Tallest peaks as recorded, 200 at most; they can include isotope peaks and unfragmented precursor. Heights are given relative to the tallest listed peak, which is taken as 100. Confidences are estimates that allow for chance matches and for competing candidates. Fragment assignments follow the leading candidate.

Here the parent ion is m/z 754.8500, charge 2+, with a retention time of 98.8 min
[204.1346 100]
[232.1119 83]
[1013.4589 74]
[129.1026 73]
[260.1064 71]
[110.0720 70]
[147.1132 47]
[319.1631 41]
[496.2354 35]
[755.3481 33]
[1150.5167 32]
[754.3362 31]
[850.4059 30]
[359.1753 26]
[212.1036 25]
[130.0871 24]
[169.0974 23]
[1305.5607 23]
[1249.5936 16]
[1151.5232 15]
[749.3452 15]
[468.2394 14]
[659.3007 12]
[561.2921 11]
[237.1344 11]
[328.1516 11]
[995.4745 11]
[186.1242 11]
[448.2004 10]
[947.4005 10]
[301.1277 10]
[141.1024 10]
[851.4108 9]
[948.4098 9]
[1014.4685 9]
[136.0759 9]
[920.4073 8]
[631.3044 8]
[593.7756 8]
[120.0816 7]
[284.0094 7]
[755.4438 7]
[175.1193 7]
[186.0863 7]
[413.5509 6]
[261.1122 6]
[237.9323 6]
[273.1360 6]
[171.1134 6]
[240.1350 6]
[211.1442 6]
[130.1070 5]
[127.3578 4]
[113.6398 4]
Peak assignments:
mz,ion
147.1132,y1+
204.1346,y2+
319.1631,y3+
448.2004,y4+
561.2921,y5+
749.3452,y7+
850.4059,y8+
1013.4589,y9+
1150.5167,y10+
1249.5936,y11+
260.1064,b2+
359.1753,b3+
496.2354,b4+
659.3007,b5+
1305.5607,b11+
129.1026,y1-H2O+
130.0871,y1-NH3+
186.1242,y2-H2O+
232.1119,a2+
468.2394,a4+
631.3044,a5+
237.1344,internal VH
273.1360,internal HY-CO
301.1277,internal HY
110.0720,imm(H)
136.0759,imm(Y)
130.1070,y1-H2O+ iso1
261.1122,b2+ iso1
851.4108,y8+ iso1
1014.4685,y9+ iso1
1151.5232,y10+ iso1
Proposed sequence: C[Carbamidomethyl]VVHYTGMLEDGK
Chance of being right: 99%
Alternative assignments: none close
Formula: C64H101N17O21S2
Mass error: +3.7 ppm
Explained intensity: 78%
Bond coverage: 10 of 12
Source protein: Peptidyl-prolyl cis-trans isomerase FKBP1A (FKBP1A, P62942)
Taxon: Homo sapiens
Precursor neutral mass: 1507.685 Da

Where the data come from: Sample: Homo sapiens. Experimental condition: strain: HEK293T; material: cells; method: Q Exactive, data-dependent MS/MS. Fragmentation mode: HCD.